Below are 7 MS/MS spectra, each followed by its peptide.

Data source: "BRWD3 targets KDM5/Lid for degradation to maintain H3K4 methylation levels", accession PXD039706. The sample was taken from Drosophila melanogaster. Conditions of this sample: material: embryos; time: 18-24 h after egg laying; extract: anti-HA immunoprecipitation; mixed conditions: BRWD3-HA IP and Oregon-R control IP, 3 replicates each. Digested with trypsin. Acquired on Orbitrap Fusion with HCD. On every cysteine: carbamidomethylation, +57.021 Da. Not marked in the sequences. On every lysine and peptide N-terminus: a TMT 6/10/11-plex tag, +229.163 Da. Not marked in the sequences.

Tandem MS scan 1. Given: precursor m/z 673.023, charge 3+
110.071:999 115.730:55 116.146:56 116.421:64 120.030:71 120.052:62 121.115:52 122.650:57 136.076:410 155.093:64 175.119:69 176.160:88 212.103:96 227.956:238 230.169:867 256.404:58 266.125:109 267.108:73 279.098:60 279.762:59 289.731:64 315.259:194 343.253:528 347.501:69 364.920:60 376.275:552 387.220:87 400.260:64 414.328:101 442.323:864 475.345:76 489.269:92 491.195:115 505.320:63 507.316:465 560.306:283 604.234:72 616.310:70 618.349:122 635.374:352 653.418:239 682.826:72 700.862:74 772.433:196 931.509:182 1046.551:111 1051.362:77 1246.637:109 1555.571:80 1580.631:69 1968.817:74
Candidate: LVPNYDNAEHQMK
Assignment confidence: confident, 99%
Share of listed intensity explained: 71%
Bond coverage: 8 of 12
Order not fixed by the main ion series: P3-N4, Y5-D6, N7-E9
Peak labels:
110.071 999 immonium H
115.730 55 unassigned
116.146 56 unassigned
116.421 64 unassigned
120.030 71 unassigned
120.052 62 unassigned
121.115 52 unassigned
122.650 57 unassigned
136.076 410 immonium Y
155.093 64 unassigned
175.119 69 unassigned
176.160 88 unassigned
212.103 96 internal-PN
227.956 238 unassigned
230.169 867 cleaved tag
256.404 58 unassigned
266.125 109 internal-HQ
267.108 73 internal-EH
279.098 60 internal-YD
279.762 59 unassigned
289.731 64 unassigned
315.259 194 a1
343.253 528 b1
347.501 69 unassigned
364.920 60 unassigned
376.275 552 y1
387.220 87 unassigned
400.260 64 unassigned
414.328 101 a2
442.323 864 b2
475.345 76 unassigned
489.269 92 unassigned
491.195 115 unassigned
505.320 63 unassigned
507.316 465 y2
560.306 283 unassigned
604.234 72 internal-PNYDN
616.310 70 unassigned
618.349 122 y3-17
635.374 352 y3
653.418 239 b4
682.826 72 y9(2+)
700.862 74 unassigned
772.433 196 y4
931.509 182 b6
1046.551 111 unassigned
1051.362 77 unassigned
1246.637 109 unassigned
1555.571 80 unassigned
1580.631 69 unassigned
1968.817 74 unassigned

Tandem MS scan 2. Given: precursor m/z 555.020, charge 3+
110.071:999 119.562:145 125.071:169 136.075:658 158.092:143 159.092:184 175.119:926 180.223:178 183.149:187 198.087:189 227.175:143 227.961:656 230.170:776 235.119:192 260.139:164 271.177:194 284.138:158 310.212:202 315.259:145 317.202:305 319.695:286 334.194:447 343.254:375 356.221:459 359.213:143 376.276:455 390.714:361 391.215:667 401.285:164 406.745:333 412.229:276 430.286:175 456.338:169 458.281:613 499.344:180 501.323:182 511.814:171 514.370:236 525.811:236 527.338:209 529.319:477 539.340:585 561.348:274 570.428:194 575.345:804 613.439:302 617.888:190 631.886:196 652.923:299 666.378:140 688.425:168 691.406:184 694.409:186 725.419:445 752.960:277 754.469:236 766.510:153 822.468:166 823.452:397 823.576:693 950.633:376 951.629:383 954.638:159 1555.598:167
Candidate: EVPREPLVILIR
Assignment confidence: confident, 99%
Share of listed intensity explained: 39%
Bond coverage: 9 of 11
Order not fixed by the main ion series: P3-R4, P6-L7
Peak labels:
110.071 999 unassigned
119.562 145 unassigned
125.071 169 unassigned
136.075 658 unassigned
158.092 143 y1-17
159.092 184 unassigned
175.119 926 y1
180.223 178 unassigned
183.149 187 unassigned
198.087 189 unassigned
227.175 143 unassigned
227.961 656 unassigned
230.170 776 cleaved tag
235.119 192 unassigned
260.139 164 unassigned
271.177 194 y2-17
284.138 158 unassigned
310.212 202 internal-PLV
315.259 145 unassigned
317.202 305 unassigned
319.695 286 unassigned
334.194 447 unassigned
343.254 375 unassigned
356.221 459 b4(2+)
359.213 143 b1
376.276 455 unassigned
390.714 361 unassigned
391.215 667 unassigned
401.285 164 y3
406.745 333 unassigned
412.229 276 b5-17(2+)
430.286 175 a2
456.338 169 unassigned
458.281 613 b2
499.344 180 unassigned
501.323 182 unassigned
511.814 171 unassigned
514.370 236 y4
525.811 236 b7(2+)
527.338 209 a3
529.319 477 unassigned
539.340 585 unassigned
561.348 274 unassigned
570.428 194 unassigned
575.345 804 b8(2+)
613.439 302 y5
617.888 190 unassigned
631.886 196 b9(2+)
652.923 299 y11(2+)
666.378 140 unassigned
688.425 168 b10(2+)
691.406 184 unassigned
694.409 186 b4-17
725.419 445 unassigned
752.960 277 unassigned
754.469 236 unassigned
766.510 153 unassigned
822.468 166 b5-18
823.452 397 b5-17
823.576 693 y7
950.633 376 unassigned
951.629 383 unassigned
954.638 159 unassigned
1555.598 167 unassigned

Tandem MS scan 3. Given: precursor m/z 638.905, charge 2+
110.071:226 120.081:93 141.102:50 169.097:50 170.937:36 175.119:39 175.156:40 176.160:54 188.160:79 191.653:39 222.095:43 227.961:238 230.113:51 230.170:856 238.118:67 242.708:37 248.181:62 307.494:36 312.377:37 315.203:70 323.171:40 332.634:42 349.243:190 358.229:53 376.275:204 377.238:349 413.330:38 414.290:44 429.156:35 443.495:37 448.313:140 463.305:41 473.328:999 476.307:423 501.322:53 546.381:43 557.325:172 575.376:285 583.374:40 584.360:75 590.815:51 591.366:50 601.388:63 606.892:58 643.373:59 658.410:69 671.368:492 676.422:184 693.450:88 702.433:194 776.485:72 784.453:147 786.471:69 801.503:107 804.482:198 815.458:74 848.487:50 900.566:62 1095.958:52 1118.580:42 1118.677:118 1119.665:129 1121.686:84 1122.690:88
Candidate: FVVTQPK
Assignment confidence: confident, 99%
Share of listed intensity explained: 58%
Bond coverage: 6 of 6
Order not fixed by the main ion series: none
Peak labels:
110.071 226 unassigned
120.081 93 immonium F
141.102 50 unassigned
169.097 50 unassigned
170.937 36 unassigned
175.119 39 unassigned
175.156 40 unassigned
176.160 54 unassigned
188.160 79 unassigned
191.653 39 unassigned
222.095 43 unassigned
227.961 238 unassigned
230.113 51 internal-TQ
230.170 856 cleaved tag
238.118 67 unassigned
242.708 37 unassigned
248.181 62 unassigned
307.494 36 unassigned
312.377 37 unassigned
315.203 70 unassigned
323.171 40 unassigned
332.634 42 unassigned
349.243 190 a1
358.229 53 unassigned
376.275 204 y1
377.238 349 b1
413.330 38 unassigned
414.290 44 unassigned
429.156 35 unassigned
443.495 37 unassigned
448.313 140 a2
463.305 41 unassigned
473.328 999 y2
476.307 423 b2
501.322 53 unassigned
546.381 43 unassigned
557.325 172 unassigned
575.376 285 b3
583.374 40 y3-18
584.360 75 y3-17
590.815 51 unassigned
591.366 50 unassigned
601.388 63 y3
606.892 58 unassigned
643.373 59 unassigned
658.410 69 b4-18
671.368 492 unassigned
676.422 184 b4
693.450 88 unassigned
702.433 194 y4
776.485 72 a5
784.453 147 unassigned
786.471 69 b5-18
801.503 107 y5
804.482 198 b5
815.458 74 unassigned
848.487 50 unassigned
900.566 62 y6
1095.958 52 unassigned
1118.580 42 unassigned
1118.677 118 unassigned
1119.665 129 unassigned
1121.686 84 unassigned
1122.690 88 unassigned

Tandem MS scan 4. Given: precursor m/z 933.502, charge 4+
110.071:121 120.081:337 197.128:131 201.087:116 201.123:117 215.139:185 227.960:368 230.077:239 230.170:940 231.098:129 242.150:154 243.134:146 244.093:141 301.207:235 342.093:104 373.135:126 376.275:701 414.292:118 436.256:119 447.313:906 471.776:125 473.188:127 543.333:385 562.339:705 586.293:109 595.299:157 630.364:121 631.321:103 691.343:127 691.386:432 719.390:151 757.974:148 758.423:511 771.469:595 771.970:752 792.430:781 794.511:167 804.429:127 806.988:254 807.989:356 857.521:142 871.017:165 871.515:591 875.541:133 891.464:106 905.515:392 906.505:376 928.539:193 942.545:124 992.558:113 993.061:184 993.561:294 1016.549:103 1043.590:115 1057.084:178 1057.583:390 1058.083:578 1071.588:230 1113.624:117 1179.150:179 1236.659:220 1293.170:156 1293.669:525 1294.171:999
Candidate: ALESQLAELKAQNEELEDDLQLTEDAK
Assignment confidence: confident, 99%
Share of listed intensity explained: 68%
Bond coverage: 21 of 26
Order not fixed by the main ion series: L9-K10, N13-E14, E17-D19, L20-Q21
Peak labels:
110.071 121 unassigned
120.081 337 unassigned
197.128 131 internal-LT-18
201.087 116 internal-AE
201.123 117 unassigned
215.139 185 internal-LT
227.960 368 unassigned
230.077 239 unassigned
230.170 940 cleaved tag
231.098 129 internal-TE
242.150 154 internal-QL
243.134 146 internal-LE
244.093 141 internal-NE
301.207 235 b1
342.093 104 unassigned
373.135 126 internal-NEE
376.275 701 y1
414.292 118 b2
436.256 119 unassigned
447.313 906 y2
471.776 125 unassigned
473.188 127 internal-LEDD
543.333 385 b3
562.339 705 y3
586.293 109 unassigned
595.299 157 unassigned
630.364 121 b4
631.321 103 unassigned
691.343 127 unassigned
691.386 432 y4
719.390 151 unassigned
757.974 148 unassigned
758.423 511 b5
771.469 595 b10(2+)
771.970 752 b10(2+) iso1
792.430 781 y5
794.511 167 unassigned
804.429 127 unassigned
806.988 254 b11(2+)
807.989 356 unassigned
857.521 142 unassigned
871.017 165 b12(2+)
871.515 591 b6
875.541 133 unassigned
891.464 106 unassigned
905.515 392 y6
906.505 376 unassigned
928.539 193 unassigned
942.545 124 b7
992.558 113 b14(2+)
993.061 184 b14(2+) iso1
993.561 294 b14(2+) iso2
1016.549 103 y7-17
1043.590 115 a8
1057.084 178 b15(2+)
1057.583 390 b15(2+) iso1
1058.083 578 b15(2+) iso2
1071.588 230 b8
1113.624 117 b16(2+)
1179.150 179 unassigned
1236.659 220 unassigned
1293.170 156 b19(2+)
1293.669 525 unassigned
1294.171 999 unassigned

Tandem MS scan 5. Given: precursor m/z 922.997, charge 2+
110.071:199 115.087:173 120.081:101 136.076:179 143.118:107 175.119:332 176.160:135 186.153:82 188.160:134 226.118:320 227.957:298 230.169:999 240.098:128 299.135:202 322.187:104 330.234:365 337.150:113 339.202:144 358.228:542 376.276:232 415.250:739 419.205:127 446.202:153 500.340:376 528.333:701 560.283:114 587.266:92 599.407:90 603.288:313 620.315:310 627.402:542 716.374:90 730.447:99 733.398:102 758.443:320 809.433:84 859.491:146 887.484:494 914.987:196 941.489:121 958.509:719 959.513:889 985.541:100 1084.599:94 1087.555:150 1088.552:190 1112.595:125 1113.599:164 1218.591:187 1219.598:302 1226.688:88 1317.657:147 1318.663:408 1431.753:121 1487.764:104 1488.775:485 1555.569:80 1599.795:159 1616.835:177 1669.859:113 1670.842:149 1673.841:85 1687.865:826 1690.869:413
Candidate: QGIVMEPQLPSNFR
Assignment confidence: confident, 99%
Share of listed intensity explained: 59%
Bond coverage: 10 of 13
Order not fixed by the main ion series: P7-Q8, P10-N12
Peak labels:
110.071 199 unassigned
115.087 173 unassigned
120.081 101 immonium F
136.076 179 unassigned
143.118 107 unassigned
175.119 332 y1
176.160 135 unassigned
186.153 82 unassigned
188.160 134 unassigned
226.118 320 internal-PQ
227.957 298 unassigned
230.169 999 cleaved tag
240.098 128 unassigned
299.135 202 internal-PSN
322.187 104 y2
330.234 365 a1
337.150 113 unassigned
339.202 144 internal-PQL
358.228 542 b1
376.276 232 unassigned
415.250 739 b2
419.205 127 y3-17
446.202 153 internal-PSNF
500.340 376 a3
528.333 701 b3
560.283 114 unassigned
587.266 92 unassigned
599.407 90 a4
603.288 313 y5-17
620.315 310 y5
627.402 542 b4
716.374 90 y6-17
730.447 99 a5
733.398 102 y6
758.443 320 b5
809.433 84 unassigned
859.491 146 a6
887.484 494 b6
914.987 196 unassigned
941.489 121 y8-17
958.509 719 y8
959.513 889 unassigned
985.541 100 unassigned
1084.599 94 a8
1087.555 150 y9
1088.552 190 y9 iso1
1112.595 125 b8
1113.599 164 b8 iso1
1218.591 187 y10
1219.598 302 unassigned
1226.688 88 unassigned
1317.657 147 y11
1318.663 408 unassigned
1431.753 121 unassigned
1487.764 104 y13
1488.775 485 unassigned
1555.569 80 unassigned
1599.795 159 unassigned
1616.835 177 unassigned
1669.859 113 unassigned
1670.842 149 unassigned
1673.841 85 unassigned
1687.865 826 unassigned
1690.869 413 unassigned

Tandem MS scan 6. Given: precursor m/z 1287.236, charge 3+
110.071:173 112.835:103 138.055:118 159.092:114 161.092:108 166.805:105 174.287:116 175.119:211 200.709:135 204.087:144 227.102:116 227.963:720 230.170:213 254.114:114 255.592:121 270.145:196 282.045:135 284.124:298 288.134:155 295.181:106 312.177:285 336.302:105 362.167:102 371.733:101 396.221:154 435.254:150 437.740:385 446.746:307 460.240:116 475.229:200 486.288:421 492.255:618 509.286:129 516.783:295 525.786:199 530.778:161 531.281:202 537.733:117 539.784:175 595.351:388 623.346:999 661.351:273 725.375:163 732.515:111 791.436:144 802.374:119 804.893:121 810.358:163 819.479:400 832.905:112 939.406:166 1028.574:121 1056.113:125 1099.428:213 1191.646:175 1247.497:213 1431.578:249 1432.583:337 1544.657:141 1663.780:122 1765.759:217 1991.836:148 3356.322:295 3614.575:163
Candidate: GAAGHPATWIEQCTCPEGYLGQFCESCAPGYR
Assignment confidence: fairly confident, 90%
Share of listed intensity explained: 57%
Bond coverage: 15 of 31
Order not fixed by the main ion series: G1-G4, P6-A7, E11-C13, T14-Y19, G21-F23, C27-A28, P29-Y31
Peak labels:
110.071 173 immonium H
112.835 103 unassigned
138.055 118 unassigned
159.092 114 immonium W
161.092 108 unassigned
166.805 105 unassigned
174.287 116 unassigned
175.119 211 y1
200.709 135 unassigned
204.087 144 unassigned
227.102 116 internal-PE
227.963 720 unassigned
230.170 213 cleaved tag
254.114 114 unassigned
255.592 121 unassigned
270.145 196 internal-PAT
282.045 135 unassigned
284.124 298 internal-PEG
288.134 155 internal-TW
295.181 106 unassigned
312.177 285 b5(2+)
336.302 105 unassigned
362.167 102 y6(2+)
371.733 101 unassigned
396.221 154 b7(2+)
435.254 150 unassigned
437.740 385 b8-18(2+)
446.746 307 b8(2+)
460.240 116 unassigned
475.229 200 y4-17
486.288 421 b4
492.255 618 y4
509.286 129 unassigned
516.783 295 unassigned
525.786 199 unassigned
530.778 161 b9-18(2+)
531.281 202 b9-18(2+) iso1
537.733 117 unassigned
539.784 175 b9(2+)
595.351 388 a5
623.346 999 b5
661.351 273 unassigned
725.375 163 unassigned
732.515 111 unassigned
791.436 144 b7
802.374 119 unassigned
804.893 121 b13(2+)
810.358 163 y7
819.479 400 unassigned
832.905 112 unassigned
939.406 166 y8
1028.574 121 unassigned
1056.113 125 unassigned
1099.428 213 y9
1191.646 175 b10
1247.497 213 unassigned
1431.578 249 y12
1432.583 337 y12 iso1
1544.657 141 y13
1663.780 122 unassigned
1765.759 217 unassigned
1991.836 148 unassigned
3356.322 295 unassigned
3614.575 163 unassigned

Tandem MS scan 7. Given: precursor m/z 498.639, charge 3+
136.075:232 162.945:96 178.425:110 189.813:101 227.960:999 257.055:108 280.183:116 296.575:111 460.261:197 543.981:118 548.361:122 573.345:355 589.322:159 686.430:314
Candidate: TEIIIM(ox)ATK
Assignment confidence: confident, 99%
Share of listed intensity explained: 31%
Bond coverage: 4 of 8
Order not fixed by the main ion series: T1-E2, I5-M6, A7-K9
Peak labels:
136.075 232 unassigned
162.945 96 unassigned
178.425 110 unassigned
189.813 101 unassigned
227.960 999 unassigned
257.055 108 unassigned
280.183 116 unassigned
296.575 111 unassigned
460.261 197 b2
543.981 118 unassigned
548.361 122 y3
573.345 355 b3
589.322 159 unassigned
686.430 314 b4